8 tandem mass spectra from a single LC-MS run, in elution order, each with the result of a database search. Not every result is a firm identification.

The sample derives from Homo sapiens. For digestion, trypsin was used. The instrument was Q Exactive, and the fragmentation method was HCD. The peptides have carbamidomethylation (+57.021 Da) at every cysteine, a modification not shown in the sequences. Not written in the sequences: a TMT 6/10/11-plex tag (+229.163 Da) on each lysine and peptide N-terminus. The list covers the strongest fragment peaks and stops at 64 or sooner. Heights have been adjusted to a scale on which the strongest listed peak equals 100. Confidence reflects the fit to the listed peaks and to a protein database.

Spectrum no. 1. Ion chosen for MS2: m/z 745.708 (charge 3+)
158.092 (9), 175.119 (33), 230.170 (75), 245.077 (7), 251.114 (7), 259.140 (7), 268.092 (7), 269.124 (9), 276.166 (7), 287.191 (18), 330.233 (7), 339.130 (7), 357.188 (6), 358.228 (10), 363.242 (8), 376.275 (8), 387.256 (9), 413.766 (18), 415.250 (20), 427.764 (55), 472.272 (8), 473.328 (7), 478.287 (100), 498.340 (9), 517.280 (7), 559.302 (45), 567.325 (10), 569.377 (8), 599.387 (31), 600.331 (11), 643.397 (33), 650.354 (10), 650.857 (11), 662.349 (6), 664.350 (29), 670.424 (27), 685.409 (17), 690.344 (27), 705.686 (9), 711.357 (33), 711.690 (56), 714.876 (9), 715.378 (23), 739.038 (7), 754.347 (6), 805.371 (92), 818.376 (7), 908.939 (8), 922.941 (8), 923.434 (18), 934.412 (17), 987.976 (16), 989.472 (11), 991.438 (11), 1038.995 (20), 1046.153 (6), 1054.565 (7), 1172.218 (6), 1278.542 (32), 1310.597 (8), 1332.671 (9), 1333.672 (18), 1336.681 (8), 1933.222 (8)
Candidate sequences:
- GQGSMDEGTADERAPLIRT at M+2: 0.99
Peak assignments: cleaved tag (230.170), internal-DE (245.077), y_2-NH3 (259.140), y_2 (276.166), b_1 (287.191), internal-ERA (357.188), a_2 (387.256), y_7++ (413.766), b_2 (415.250), b_3 (472.272), y_8++ (478.287), b_4 (559.302), y_5 (599.387), y_12++ (650.354), y_12++ iso1 (650.857), a_5 (662.349), y_6 (670.424), b_5 (690.344), y_13++ (714.876), y_13++ iso1 (715.378), p-H2O+++ (739.038), b_6 (805.371), b_16++ (922.941), b_16++ iso1 (923.434), b_7 (934.412), b_8 (991.438), b_11 (1278.542)

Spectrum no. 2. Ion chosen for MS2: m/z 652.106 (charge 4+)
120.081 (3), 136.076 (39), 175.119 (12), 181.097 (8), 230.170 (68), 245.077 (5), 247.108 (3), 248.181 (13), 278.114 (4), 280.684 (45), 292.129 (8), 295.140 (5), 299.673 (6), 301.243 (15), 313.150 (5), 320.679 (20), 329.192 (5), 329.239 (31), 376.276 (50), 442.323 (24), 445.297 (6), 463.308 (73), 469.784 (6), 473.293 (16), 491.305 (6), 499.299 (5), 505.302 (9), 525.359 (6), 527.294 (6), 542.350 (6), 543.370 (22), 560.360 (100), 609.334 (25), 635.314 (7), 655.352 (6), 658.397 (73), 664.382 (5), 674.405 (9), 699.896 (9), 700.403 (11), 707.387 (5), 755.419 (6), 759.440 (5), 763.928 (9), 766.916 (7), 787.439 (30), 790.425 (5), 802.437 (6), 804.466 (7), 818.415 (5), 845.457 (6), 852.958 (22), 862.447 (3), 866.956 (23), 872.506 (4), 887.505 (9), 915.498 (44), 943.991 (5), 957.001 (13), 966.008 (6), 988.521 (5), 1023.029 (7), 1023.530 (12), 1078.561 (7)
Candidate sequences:
- VLTDEQYQAVRAEPTNPSK at M+1: 0.99
Peak assignments: imm Y (136.076), cleaved tag (230.170), internal-DE (245.077), y_3++ (280.684), internal-QY (292.129), internal-PTN-H2O (295.140), a_1 (301.243), internal-PTN (313.150), y_4-NH3++ (329.192), b_1 (329.239), y_1 (376.276), b_2 (442.323), y_2-H2O (445.297), y_2 (463.308), b_3-H2O (525.359), y_3-H2O (542.350), b_3 (543.370), y_3 (560.360), b_4 (658.397), y_10++ (664.382), y_4 (674.405), y_11++ (699.896), y_11++ iso1 (700.403), y_12-NH3++ (755.419), a_5 (759.440), y_12++ (763.928), b_11++ (766.916), b_5 (787.439), b_12++ (802.437), y_13++ (845.457), b_13++ (866.956), y_6 (872.506), a_6 (887.505), b_6 (915.498), b_15-H2O++ (957.001), b_15++ (966.008), b_16++ (1023.029), b_16++ iso1 (1023.530), b_7 (1078.561)

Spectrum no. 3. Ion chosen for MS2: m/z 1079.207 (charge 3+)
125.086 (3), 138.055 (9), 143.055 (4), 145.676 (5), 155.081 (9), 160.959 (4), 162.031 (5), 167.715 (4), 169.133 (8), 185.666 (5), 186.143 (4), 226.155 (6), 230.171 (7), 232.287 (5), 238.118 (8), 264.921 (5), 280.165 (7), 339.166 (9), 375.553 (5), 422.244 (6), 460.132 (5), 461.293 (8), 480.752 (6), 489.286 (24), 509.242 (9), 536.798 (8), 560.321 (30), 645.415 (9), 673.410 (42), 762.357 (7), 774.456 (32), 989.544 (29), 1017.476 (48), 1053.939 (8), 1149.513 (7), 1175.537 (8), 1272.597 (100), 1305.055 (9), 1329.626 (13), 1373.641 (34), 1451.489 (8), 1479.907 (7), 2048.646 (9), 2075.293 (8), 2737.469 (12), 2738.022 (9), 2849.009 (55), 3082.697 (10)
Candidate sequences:
- STAALTSQTGSSSGPVTVTPSAPGTTTCQPR at M+1: 0.90
Peak assignments: internal-GP (155.081), cleaved tag (230.171), a_3 (461.293), b_3 (489.286), y_9++ (509.242), b_4 (560.321), a_5 (645.415), b_5 (673.410), y_6 (762.357), b_6 (774.456), b_8 (989.544), y_9 (1017.476), y_11 (1175.537), y_12 (1272.597), y_27-NH3++ (1329.626), y_13 (1373.641)

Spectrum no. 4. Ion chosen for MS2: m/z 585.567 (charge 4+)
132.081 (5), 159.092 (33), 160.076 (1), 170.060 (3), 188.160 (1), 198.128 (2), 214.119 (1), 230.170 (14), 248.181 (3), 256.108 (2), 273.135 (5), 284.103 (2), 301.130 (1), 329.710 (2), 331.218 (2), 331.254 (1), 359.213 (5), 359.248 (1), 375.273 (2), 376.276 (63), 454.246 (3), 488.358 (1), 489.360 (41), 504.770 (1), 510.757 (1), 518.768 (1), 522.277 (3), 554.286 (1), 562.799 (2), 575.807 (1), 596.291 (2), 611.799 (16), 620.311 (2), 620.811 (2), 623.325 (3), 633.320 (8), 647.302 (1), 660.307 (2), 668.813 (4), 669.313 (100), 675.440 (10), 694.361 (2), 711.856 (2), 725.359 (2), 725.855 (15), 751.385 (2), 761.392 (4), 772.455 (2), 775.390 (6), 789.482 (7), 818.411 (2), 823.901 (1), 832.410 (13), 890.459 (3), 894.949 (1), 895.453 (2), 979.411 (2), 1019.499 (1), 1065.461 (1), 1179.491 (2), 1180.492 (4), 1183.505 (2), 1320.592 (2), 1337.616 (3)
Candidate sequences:
- EYTAGREADDIVNWLK at M+1: 0.99
Peak assignments: imm W (159.092), internal-VN (214.119), cleaved tag (230.170), internal-NW-CO (273.135), internal-NW (301.130), y_3-NH3++ (329.710), a_1 (331.218), b_1 (359.213), y_1-NH3 (359.248), y_1 (376.276), b_6++ (454.246), y_2 (489.360), b_7++ (518.768), b_2 (522.277), b_8++ (554.286), b_9++ (611.799), b_3 (623.325), b_10-H2O++ (660.307), b_10++ (669.313), y_3 (675.440), b_4 (694.361), b_11++ (725.855), b_5 (751.385), y_4-NH3 (772.455), b_12++ (775.390), y_4 (789.482), b_13-NH3++ (823.901), b_13++ (832.410), b_6-NH3 (890.459), b_7-NH3 (1019.499), b_10-NH3 (1320.592), b_10 (1337.616)

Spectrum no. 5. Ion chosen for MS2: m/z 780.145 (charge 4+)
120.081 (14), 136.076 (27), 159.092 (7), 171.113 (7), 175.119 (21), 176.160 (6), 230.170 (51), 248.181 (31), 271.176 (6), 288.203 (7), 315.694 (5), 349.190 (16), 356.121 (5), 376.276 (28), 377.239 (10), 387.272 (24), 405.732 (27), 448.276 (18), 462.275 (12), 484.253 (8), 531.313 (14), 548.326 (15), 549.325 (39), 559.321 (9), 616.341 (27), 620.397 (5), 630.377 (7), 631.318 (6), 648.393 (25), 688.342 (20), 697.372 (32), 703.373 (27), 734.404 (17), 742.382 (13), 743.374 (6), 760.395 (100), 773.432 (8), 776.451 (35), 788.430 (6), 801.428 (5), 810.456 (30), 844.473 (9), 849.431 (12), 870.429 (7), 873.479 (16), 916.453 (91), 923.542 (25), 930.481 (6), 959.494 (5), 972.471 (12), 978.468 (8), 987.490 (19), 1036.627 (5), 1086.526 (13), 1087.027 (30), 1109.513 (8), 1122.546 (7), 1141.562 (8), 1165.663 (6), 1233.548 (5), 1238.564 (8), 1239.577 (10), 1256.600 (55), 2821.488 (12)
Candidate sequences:
- FATVQYSDDPRTEFGLDALGSGGDVIR at M+2: 0.99
Peak assignments: imm F (120.081), imm Y (136.076), internal-GL (171.113), y_1 (175.119), cleaved tag (230.170), y_2-NH3 (271.176), y_2 (288.203), b_1 (377.239), y_3 (387.272), b_2 (448.276), internal-PRTE (484.253), b_3-H2O (531.313), b_3 (549.325), y_5 (559.321), y_6 (616.341), a_4 (620.397), b_4-H2O (630.377), internal-PRTEF (631.318), b_4 (648.393), internal-PRTEFG (688.342), y_7 (703.373), y_8-H2O (742.382), y_8-NH3 (743.374), y_8 (760.395), b_5 (776.451), b_13++ (870.429), y_9 (873.479), y_18++ (930.481), b_15++ (972.471), b_17++ (1086.526), b_17++ iso1 (1087.027), b_9-NH3 (1239.577), b_9 (1256.600)

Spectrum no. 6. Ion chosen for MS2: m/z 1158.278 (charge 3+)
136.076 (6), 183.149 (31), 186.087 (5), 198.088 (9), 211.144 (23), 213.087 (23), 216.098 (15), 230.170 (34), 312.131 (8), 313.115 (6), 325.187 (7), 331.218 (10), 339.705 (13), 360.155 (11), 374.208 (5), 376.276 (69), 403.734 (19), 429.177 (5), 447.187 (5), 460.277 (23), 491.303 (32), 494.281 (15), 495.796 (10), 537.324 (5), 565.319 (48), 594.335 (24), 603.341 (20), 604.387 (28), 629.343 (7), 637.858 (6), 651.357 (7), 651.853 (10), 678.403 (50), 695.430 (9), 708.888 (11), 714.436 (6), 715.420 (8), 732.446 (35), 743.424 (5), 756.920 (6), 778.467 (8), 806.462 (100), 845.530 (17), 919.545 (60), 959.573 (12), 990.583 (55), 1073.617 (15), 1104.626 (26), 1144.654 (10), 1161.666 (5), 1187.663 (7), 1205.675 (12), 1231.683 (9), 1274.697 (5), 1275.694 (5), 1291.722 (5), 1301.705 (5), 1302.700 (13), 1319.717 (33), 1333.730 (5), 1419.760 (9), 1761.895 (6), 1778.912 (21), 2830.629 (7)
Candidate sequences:
- TYALQLANTNPLYPDFSTSANNIQIDK at M+2: 0.99
Peak assignments: imm Y (136.076), internal-PL-CO (183.149), internal-AN (186.087), internal-NT-H2O (198.088), internal-PL (211.144), internal-PD (213.087), internal-NT (216.098), cleaved tag (230.170), internal-NPL (325.187), b_1 (331.218), internal-PDF (360.155), internal-PLY (374.208), y_1 (376.276), internal-PDFS (447.187), y_2 (491.303), b_2 (494.281), a_3 (537.324), b_3 (565.319), y_3 (604.387), b_4 (678.403), y_4-H2O (714.436), y_4-NH3 (715.420), y_4 (732.446), a_5 (778.467), b_5 (806.462), y_5 (845.530), b_6 (919.545), y_6 (959.573), b_7 (990.583), y_7 (1073.617), b_8 (1104.626), y_8 (1144.654), b_9-H2O (1187.663), b_9 (1205.675), y_9 (1231.683), a_10 (1291.722), b_10-H2O (1301.705), b_10-NH3 (1302.700), b_10 (1319.717), y_11 (1419.760), y_14-NH3 (1761.895), y_14 (1778.912)

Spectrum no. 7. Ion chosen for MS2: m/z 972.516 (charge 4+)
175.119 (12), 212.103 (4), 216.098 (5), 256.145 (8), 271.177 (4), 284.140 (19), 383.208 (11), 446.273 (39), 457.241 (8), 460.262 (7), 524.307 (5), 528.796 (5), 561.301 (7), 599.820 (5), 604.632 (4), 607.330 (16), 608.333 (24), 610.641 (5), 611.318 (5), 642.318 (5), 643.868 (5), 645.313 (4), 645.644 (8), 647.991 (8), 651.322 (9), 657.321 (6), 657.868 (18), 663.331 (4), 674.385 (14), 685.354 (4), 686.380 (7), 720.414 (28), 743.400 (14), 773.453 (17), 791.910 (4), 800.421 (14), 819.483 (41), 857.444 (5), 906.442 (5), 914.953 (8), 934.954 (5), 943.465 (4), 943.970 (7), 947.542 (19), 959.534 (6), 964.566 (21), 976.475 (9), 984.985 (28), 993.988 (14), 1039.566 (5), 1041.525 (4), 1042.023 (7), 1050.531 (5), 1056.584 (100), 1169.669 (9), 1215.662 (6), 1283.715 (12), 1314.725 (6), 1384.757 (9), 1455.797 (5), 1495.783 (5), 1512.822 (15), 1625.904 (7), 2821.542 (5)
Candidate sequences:
- TEFLVQM[+15.9949]QGVGVDN[+0.9840]DGILVLGATNIPWVLDSAIR: 0.65
- TEFLVQM[+15.9949]Q[+0.9840]GVGVDNDGILVLGATNIPWVLDSAIR: 0.15
- TEFLVQM[+15.9949]QGVGVDNDGILVLGATNIPWVLDSAIR at M+1: 0.05
The 1 Da shift has two readings: isotope or deamidation.
Peak assignments under the best match: y_1 (175.119), internal-TN (216.098), internal-PW-CO (256.145), y_2-NH3 (271.177), internal-PW (284.140), internal-PWV (383.208), y_4 (446.273), b_2 (460.262), y_9++ (528.796), y_5 (561.301), b_3 (607.330), internal-PWVLD (611.318), y_6 (674.385), b_4 (720.414), y_7 (773.453), b_5 (819.483), b_6 (947.542), y_8 (959.534), y_9-NH3 (1039.566), y_9 (1056.584), y_10 (1169.669), b_9-CH4SO (1215.662), y_11 (1283.715), b_10-CH4SO (1314.725), y_12 (1384.757), y_13 (1455.797), y_14-NH3 (1495.783), y_14 (1512.822), y_15 (1625.904)

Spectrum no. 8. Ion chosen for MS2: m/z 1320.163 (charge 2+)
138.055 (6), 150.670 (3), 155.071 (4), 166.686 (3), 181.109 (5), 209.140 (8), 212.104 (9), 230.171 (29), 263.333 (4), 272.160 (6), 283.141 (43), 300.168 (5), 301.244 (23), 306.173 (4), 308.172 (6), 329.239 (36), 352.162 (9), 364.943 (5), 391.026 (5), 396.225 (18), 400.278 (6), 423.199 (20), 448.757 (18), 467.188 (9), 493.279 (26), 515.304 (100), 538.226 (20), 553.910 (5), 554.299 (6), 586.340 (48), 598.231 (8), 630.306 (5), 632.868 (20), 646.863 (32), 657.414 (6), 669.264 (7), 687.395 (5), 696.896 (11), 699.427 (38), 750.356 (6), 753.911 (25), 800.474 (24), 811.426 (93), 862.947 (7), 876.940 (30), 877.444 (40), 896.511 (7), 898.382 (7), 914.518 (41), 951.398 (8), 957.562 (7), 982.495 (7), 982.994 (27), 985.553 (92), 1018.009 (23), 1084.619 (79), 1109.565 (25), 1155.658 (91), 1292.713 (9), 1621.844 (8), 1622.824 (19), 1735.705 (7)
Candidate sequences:
- VADALTNAVAHVDDMPNALSALSD: 0.99
Peak assignments: internal-PN (212.104), cleaved tag (230.171), internal-ALS (272.160), internal-PNA (283.141), a_1 (301.244), internal-VAH (308.172), b_1 (329.239), internal-HVD (352.162), internal-PNAL (396.225), b_2 (400.278), internal-AHVD (423.199), internal-HVDD (467.188), b_3 (515.304), b_4 (586.340), b_12-H2O++ (687.395), b_5 (699.427), b_13++ (753.911), b_6 (800.474), b_14++ (811.426), b_15++ (876.940), b_15++ iso1 (877.444), b_7-H2O (896.511), b_7 (914.518), a_8 (957.562), b_17++ (982.495), b_8 (985.553), b_18++ (1018.009), b_9 (1084.619), b_20-NH3++ (1109.565), b_10 (1155.658), b_11 (1292.713), b_14 (1621.844)